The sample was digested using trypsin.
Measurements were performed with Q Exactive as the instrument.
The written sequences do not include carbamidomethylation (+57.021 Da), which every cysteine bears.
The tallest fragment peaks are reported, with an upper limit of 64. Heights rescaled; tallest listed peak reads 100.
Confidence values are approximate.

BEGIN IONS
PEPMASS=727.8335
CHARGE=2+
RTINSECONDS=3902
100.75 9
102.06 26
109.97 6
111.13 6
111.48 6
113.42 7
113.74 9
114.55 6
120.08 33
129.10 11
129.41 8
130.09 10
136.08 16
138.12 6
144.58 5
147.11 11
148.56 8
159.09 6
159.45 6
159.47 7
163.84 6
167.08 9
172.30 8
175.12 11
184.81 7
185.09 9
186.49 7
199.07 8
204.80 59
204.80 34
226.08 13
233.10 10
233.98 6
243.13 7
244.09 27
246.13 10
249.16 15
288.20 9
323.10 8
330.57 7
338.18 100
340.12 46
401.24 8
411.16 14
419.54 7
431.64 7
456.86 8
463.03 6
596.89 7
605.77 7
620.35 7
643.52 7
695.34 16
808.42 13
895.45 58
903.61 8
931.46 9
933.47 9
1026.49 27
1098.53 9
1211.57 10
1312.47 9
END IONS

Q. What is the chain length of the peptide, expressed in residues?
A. 12 residues in total.

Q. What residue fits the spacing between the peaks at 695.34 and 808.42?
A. The spacing comes out at 113.08. That corresponds to leucine or isoleucine (L/I), residue mass 113.08.

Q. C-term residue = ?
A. R, that is, arginine.

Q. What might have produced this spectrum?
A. ENNAMSLELDYR
Confidence in the match: 0.99

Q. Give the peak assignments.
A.
102.06  a1
136.08  imm(Y)
175.12  y1
226.08  b2-H2O
243.13  internal LE
244.09  b2
338.18  y2
340.12  b3-H2O
411.16  b4-H2O
695.34  y5
808.42  y6
895.45  y7
1026.49  y8
1211.57  y10

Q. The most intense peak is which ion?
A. Ion: y2. m/z: 338.18. Corresponds to the last 2 residues (YR), charge 1+.